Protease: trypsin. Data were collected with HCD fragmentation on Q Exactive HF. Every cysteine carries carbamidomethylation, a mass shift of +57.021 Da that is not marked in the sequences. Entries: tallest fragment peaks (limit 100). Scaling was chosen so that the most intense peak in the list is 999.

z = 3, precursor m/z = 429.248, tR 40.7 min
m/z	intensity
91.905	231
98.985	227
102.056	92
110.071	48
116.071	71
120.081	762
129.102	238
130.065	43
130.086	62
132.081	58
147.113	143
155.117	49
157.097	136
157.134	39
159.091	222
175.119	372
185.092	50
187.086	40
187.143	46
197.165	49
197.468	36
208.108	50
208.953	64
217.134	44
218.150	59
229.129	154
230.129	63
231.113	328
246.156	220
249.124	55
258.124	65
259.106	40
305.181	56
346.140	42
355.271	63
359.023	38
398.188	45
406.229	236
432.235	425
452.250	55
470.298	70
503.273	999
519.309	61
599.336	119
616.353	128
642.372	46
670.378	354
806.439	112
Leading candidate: KLIDEAIAWAR, 0.99
PTMs: none | Formula: C59H96N16O16 | Share of listed intensity explained: 48% | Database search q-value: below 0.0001 | Measured neutral mass: 1284.722 Da
Annotation: 175.119 -> y1; 246.156 -> y2; 432.235 -> y3; 503.273 -> y4; 616.353 -> y5; 355.271 -> b3; 470.298 -> b4; 599.336 -> b5; 670.378 -> b6; 229.129 -> y2-NH3; 208.108 -> y3-NH3++; 230.129 -> AW-CO internal; 258.124 -> AW internal; 102.056 -> E immonium; 159.091 -> W immonium